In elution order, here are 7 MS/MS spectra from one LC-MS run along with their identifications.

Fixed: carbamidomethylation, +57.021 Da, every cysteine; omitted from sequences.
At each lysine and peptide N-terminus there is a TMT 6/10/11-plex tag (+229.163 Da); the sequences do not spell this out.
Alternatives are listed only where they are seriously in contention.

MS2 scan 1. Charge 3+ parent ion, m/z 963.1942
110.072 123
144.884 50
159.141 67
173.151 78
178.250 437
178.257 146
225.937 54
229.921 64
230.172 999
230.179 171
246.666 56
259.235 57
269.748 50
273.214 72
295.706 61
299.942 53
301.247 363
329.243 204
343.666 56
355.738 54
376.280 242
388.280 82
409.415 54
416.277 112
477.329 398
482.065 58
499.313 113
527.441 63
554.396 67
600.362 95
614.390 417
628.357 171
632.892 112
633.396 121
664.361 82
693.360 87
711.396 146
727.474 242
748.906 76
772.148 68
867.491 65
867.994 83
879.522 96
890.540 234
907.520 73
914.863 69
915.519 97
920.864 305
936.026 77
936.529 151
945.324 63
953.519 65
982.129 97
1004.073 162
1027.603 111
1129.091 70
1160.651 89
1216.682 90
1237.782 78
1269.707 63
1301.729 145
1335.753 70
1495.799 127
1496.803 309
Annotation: imm. H = 110.072; intact tag = 230.172; a(1) = 301.247; b(1) = 329.243; y(1) = 376.280; a(2) = 388.280; b(2) = 416.277; y(2) = 477.329; b(3)-CH4SO = 499.313; internal PVK = 554.396; y(3) = 614.390; b(4)-CH4SO = 628.357; y(4) = 727.474; y(5) = 890.540; y(6) = 1027.603; b(15)-NH3++ = 1129.091; y(8) = 1269.707; y(10) = 1495.799
Suggested sequence: VSM[Oxidation]EM[Oxidation]PVKPENQHYLHTK
Estimated probability: 0.99

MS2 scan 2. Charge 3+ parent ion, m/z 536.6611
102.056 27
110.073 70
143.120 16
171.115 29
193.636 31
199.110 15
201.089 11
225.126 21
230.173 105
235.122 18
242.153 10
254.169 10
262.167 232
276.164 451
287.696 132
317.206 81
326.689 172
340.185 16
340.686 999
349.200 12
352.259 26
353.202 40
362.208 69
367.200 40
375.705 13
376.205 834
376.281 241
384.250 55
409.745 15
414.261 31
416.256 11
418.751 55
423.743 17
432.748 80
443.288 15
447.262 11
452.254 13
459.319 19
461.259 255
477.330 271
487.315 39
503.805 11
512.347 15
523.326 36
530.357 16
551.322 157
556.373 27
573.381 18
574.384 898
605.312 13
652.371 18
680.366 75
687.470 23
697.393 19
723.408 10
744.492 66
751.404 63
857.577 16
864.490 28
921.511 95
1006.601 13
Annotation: imm. E = 102.056; imm. H = 110.073; internal LG-CO = 143.120; internal LG = 171.115; internal PT = 199.110; internal EA = 201.089; intact tag = 230.173; internal PH = 235.122; internal ALG = 242.153; b(3)++ = 276.164; y(3)++ = 287.696; b(1) = 317.206; b(4)++ = 340.686; b(5)-H2O++ = 367.200; b(5)++ = 376.205; y(1) = 376.281; b(2) = 414.261; b(6)-H2O++ = 423.743; b(6)++ = 432.748; b(7)-H2O++ = 452.254; y(2)-H2O = 459.319; b(7)++ = 461.259; y(2) = 477.330; a(3) = 523.326; b(3) = 551.322; y(3)-H2O = 556.373; y(3) = 574.384; internal PHEALG = 605.312; a(4) = 652.371; b(4) = 680.366; y(4) = 687.470; a(5) = 723.408; y(5) = 744.492; b(5) = 751.404; y(6) = 857.577; b(6) = 864.490; b(7) = 921.511
Suggested sequence: SPHEALGIPTK
Estimated probability: 0.99

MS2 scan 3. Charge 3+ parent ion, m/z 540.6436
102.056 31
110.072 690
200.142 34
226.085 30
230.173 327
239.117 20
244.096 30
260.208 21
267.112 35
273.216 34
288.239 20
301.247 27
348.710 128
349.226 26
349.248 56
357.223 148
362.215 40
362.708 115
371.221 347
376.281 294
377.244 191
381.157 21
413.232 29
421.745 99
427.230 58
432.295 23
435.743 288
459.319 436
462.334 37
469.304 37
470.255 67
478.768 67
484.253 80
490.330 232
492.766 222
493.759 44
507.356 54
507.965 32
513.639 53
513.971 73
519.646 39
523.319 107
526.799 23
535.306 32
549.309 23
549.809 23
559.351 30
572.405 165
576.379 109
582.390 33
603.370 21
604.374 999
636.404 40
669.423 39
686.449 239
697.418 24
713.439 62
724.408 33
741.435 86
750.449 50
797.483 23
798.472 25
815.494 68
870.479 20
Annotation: imm. E = 102.056; imm. H = 110.072; internal EN-H2O = 226.085; intact tag = 230.173; internal HE-CO = 239.117; internal EN = 244.096; internal HE = 267.112; a(1) = 349.248; b(4)-H2O++ = 362.215; b(4)-NH3++ = 362.708; b(4)++ = 371.221; y(1) = 376.281; b(1) = 377.244; internal NHE = 381.157; b(5)-NH3++ = 427.230; b(5)++ = 435.743; y(2)-CH4SO = 459.319; a(2) = 462.334; b(6)-NH3++ = 484.253; b(2) = 490.330; b(6)++ = 492.766; y(2) = 523.319; b(7)++ = 549.309; b(7)++ isotope = 549.809; y(3)-CH4SO = 572.405; a(3) = 576.379; b(3) = 604.374; y(3) = 636.404; y(4)-CH4SO = 686.449; a(4) = 713.439; b(4)-NH3 = 724.408; b(4) = 741.435; y(4) = 750.449; y(5)-CH4SO = 815.494; b(5) = 870.479
Suggested sequence: FLNHENLM[Oxidation]K
Estimated probability: 0.99

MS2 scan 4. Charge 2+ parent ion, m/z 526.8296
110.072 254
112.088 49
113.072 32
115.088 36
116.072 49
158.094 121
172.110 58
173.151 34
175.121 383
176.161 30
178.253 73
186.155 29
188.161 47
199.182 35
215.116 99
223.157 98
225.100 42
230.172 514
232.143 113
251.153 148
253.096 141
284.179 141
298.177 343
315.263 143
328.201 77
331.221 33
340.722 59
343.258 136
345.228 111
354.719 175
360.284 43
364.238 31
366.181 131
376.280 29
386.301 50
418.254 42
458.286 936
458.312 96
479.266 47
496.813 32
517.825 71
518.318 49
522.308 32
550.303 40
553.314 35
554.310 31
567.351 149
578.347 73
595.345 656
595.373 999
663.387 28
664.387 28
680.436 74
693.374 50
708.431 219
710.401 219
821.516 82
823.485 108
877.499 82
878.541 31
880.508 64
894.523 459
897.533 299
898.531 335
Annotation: imm. H = 110.072; imm. R-NH3 = 112.088; y(1)-NH3 = 158.094; y(1) = 175.121; y(2)-NH3 = 215.116; internal HL-CO = 223.157; internal DH-CO = 225.100; intact tag = 230.172; y(2) = 232.143; internal HL = 251.153; internal DH = 253.096; a(1) = 315.263; y(3)-NH3 = 328.201; b(1) = 343.258; y(3) = 345.228; b(4)++ = 354.719; internal HLL = 364.238; internal DHL = 366.181; b(2) = 458.286; y(4) = 458.312; internal DHLL = 479.266; prec-H2O++ = 517.825; prec-NH3++ = 518.318; a(3) = 567.351; y(5)-NH3 = 578.347; b(3) = 595.345; y(5) = 595.373; a(4) = 680.436; y(6)-NH3 = 693.374; b(4) = 708.431; y(6) = 710.401; b(5) = 821.516; b(6) = 878.541
Suggested sequence: IDHLLGR
Estimated probability: 0.99

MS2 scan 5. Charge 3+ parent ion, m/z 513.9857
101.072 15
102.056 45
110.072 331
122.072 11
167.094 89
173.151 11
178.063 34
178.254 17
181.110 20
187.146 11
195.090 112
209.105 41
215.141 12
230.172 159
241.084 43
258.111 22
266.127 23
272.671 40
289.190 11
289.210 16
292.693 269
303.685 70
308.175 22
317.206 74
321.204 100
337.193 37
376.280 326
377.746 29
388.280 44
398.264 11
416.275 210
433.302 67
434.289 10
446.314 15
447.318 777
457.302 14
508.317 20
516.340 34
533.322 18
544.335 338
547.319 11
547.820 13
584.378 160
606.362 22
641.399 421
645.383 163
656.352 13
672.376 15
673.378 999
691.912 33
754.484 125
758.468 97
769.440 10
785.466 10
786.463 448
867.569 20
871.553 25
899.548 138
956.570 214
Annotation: imm. Q = 101.072; imm. E = 102.056; imm. H = 110.072; internal GH-CO = 167.094; internal HA-CO = 181.110; internal GH = 195.090; internal HA = 209.105; intact tag = 230.172; internal QE = 258.111; internal GHA = 266.127; a(1) = 289.210; y(3)++ = 292.693; internal LGH = 308.175; b(1) = 317.206; y(4)++ = 321.204; y(1) = 376.280; y(5)++ = 377.746; a(2) = 388.280; b(2)-H2O = 398.264; b(2) = 416.275; y(6)++ = 434.289; y(2) = 447.318; a(3) = 516.340; b(3) = 544.335; b(8)++ = 547.319; b(8)++ isotope = 547.820; y(3) = 584.378; y(4) = 641.399; a(4) = 645.383; b(4)-NH3 = 656.352; b(4) = 673.378; y(5) = 754.484; a(5) = 758.468; b(5)-NH3 = 769.440; b(5) = 786.463; y(6) = 867.569; a(6) = 871.553; b(6) = 899.548; b(7) = 956.570
Suggested sequence: SVQELLGHAK
Estimated probability: 0.99

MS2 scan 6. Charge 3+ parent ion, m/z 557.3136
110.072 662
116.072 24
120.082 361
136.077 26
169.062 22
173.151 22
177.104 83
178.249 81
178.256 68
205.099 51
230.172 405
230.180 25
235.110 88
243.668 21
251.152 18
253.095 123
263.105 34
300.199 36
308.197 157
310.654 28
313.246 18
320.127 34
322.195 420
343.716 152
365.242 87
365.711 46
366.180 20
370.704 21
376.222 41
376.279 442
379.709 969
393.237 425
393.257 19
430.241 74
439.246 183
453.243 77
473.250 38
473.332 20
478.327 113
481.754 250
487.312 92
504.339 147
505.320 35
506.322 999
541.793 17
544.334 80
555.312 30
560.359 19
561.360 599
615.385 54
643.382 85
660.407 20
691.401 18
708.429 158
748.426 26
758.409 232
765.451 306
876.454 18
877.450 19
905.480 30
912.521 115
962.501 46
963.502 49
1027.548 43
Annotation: imm. H = 110.072; imm. F = 120.082; imm. Y = 136.077; internal FG-CO = 177.104; internal FG = 205.099; intact tag = 230.172; internal DF-CO = 235.110; internal LH = 251.152; internal HD = 253.095; internal DF = 263.105; internal DFG = 320.127; b(3)++ = 322.195; a(1) = 365.242; internal LHD = 366.180; b(4)-H2O++ = 370.704; y(1) = 376.279; b(4)++ = 379.709; b(1) = 393.237; b(5)++ = 453.243; a(2) = 478.327; b(6)++ = 481.754; y(2)-NH3 = 487.312; y(2) = 504.339; b(2) = 506.322; y(3)-NH3 = 544.334; y(3) = 561.360; a(3) = 615.385; b(3) = 643.382; y(4)-NH3 = 691.401; y(4) = 708.429; y(5)-NH3 = 748.426; b(4) = 758.409; y(5) = 765.451; b(5) = 905.480; y(6) = 912.521; b(6) = 962.501; b(6) isotope = 963.502; y(7) = 1027.548
Suggested sequence: YLHDFGFGQK
Estimated probability: 0.99

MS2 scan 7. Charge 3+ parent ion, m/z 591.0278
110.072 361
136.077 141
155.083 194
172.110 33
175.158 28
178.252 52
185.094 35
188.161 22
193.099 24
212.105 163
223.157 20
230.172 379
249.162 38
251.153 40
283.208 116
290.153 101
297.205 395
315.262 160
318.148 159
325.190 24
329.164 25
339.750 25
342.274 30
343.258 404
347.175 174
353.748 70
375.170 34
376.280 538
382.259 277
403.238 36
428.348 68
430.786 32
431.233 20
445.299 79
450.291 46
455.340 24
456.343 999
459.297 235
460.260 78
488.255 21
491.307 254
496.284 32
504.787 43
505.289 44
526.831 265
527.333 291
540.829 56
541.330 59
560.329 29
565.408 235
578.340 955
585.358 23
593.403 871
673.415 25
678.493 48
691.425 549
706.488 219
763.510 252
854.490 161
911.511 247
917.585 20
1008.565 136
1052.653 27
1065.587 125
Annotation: imm. H = 110.072; imm. Y = 136.077; internal GP = 155.083; internal GPG = 212.105; internal LH-CO = 223.157; intact tag = 230.172; internal LH = 251.153; b(3)++ = 297.205; a(1) = 315.262; internal PGY = 318.148; internal LGPG = 325.190; b(1) = 343.258; b(4)++ = 353.748; internal GPGY = 375.170; y(1) = 376.280; b(5)++ = 382.259; a(2) = 428.348; b(6)++ = 430.786; internal PGYL = 431.233; b(7)-H2O++ = 450.291; b(2) = 456.343; b(7)++ = 459.297; y(2) = 491.307; y(7)++ = 504.787; y(7)++ isotope = 505.289; b(8)++ = 540.829; b(8)++ isotope = 541.330; y(3)-H2O = 560.329; a(3) = 565.408; y(3) = 578.340; b(3) = 593.403; y(4)-H2O = 673.415; a(4) = 678.493; y(4) = 691.425; b(4) = 706.488; b(5) = 763.510; y(5) = 854.490; y(6) = 911.511; b(7) = 917.585; y(7) = 1008.565; y(8) = 1065.587
Suggested sequence: ILHLGPGYLSDK
Estimated probability: 0.99

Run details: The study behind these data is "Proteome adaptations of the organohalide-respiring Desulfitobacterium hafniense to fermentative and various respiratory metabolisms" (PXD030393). Source species: Desulfitobacterium hafniense DCB-2. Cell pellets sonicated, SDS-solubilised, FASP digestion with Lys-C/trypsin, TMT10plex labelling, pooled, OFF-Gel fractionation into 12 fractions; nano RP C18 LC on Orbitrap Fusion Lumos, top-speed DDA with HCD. Conditions of this sample: strain: DCB-2; material: cells; extract: OFF-Gel peptide fraction; fraction: 09. The digesting enzyme was trypsin. The fragmentation method was HCD, and the measurements were made on Orbitrap Fusion Lumos.